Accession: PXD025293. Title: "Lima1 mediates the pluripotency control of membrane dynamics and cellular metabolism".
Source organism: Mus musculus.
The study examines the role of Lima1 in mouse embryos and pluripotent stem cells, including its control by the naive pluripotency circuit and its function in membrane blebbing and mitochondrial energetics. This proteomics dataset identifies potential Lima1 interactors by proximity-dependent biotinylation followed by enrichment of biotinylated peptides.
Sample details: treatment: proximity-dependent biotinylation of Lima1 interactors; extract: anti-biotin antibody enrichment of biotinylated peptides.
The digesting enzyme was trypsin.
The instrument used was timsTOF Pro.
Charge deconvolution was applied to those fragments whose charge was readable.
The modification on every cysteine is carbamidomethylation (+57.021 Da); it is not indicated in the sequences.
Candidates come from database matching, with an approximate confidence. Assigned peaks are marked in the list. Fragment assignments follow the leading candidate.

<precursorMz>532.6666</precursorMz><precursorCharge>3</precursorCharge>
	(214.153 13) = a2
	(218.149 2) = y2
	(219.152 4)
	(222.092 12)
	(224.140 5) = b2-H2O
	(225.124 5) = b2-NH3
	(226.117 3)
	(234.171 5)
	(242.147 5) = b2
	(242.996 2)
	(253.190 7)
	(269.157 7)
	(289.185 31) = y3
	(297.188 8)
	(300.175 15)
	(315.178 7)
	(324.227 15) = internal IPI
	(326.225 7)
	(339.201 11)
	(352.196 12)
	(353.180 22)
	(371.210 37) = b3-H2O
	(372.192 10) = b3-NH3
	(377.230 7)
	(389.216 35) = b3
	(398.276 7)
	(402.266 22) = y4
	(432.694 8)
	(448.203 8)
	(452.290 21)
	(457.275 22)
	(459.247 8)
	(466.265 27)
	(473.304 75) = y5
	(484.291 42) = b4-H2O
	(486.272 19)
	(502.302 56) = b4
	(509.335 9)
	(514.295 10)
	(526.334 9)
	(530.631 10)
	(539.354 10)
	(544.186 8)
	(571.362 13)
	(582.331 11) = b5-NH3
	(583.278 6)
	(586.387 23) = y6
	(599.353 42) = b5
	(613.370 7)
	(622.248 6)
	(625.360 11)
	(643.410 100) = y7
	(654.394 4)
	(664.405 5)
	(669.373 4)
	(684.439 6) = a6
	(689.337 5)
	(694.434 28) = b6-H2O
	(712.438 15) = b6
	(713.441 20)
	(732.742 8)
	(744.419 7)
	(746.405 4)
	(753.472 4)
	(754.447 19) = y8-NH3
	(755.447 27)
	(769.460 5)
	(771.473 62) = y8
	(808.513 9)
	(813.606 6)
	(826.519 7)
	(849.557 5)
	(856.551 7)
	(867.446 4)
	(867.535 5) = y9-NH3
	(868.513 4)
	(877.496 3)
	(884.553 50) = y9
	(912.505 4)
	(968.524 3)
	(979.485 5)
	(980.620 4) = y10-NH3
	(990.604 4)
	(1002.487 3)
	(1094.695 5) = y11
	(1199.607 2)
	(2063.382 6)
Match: QIFIPILQGLALAAK
Est. probability: 99%
Modifications: none
Error: -1.9 ppm